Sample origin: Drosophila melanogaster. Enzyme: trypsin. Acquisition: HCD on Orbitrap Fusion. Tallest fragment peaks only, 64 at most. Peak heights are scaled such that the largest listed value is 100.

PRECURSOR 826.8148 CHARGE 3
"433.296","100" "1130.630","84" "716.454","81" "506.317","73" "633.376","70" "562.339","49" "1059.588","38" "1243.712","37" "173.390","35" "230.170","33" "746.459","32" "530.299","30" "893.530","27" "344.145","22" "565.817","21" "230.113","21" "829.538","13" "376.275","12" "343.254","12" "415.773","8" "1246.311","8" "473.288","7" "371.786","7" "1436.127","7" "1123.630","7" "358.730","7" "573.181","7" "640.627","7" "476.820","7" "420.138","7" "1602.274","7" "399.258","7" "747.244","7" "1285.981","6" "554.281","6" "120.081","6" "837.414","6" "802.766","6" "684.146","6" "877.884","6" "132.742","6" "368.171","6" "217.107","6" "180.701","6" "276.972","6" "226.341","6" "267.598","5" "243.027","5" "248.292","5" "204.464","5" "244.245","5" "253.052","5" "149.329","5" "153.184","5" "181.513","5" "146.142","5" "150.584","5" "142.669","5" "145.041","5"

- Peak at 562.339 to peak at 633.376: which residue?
  The spacing comes out at 71.037. That corresponds to alanine (A), residue mass 71.037.

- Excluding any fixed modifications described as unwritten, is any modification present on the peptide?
  Yes, modified as follows: a TMT 6/10/11-plex tag on the N-terminus and a TMT 6/10/11-plex tag on K18.

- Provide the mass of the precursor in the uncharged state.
  Neutral mass: 2477.423 Da; formula: (m/z − 1.00728) × 3.

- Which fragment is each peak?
  y(1) +K[+229.1629] = 376.275 | y(2) +G = 433.296 | y(3) +E = 562.339 | y(4) +A = 633.376 | y(5) +L = 746.459 | y(6) +F = 893.530 | b(1) +[+229.1629]-L = 343.254 | b(2) +Y = 506.317 | b(4) +PL = 716.454 | b(5) +L = 829.538 | b(7) +DD = 1059.588 | b(8) +A = 1130.630 | b(9) +I = 1243.712 | internal TQ = 230.113 | internal LDD = 344.145 | internal AIIT = 399.258 | internal PLLDD = 554.281 | imm. F = 120.081 | cleaved tag = 230.170

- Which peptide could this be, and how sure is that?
  [+229.1629]-LYPLLDDAIITQFLAEGK[+229.1629]
Confidence: almost certain

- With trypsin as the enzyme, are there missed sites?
  Zero.

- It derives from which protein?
  Importin subunit beta (Fs(2)Ket, O18388), residues 839 to 856.

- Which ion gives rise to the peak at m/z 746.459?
  mz=746.459; ion=y(5); description=the last 5 residues (LAEGK), charge 1+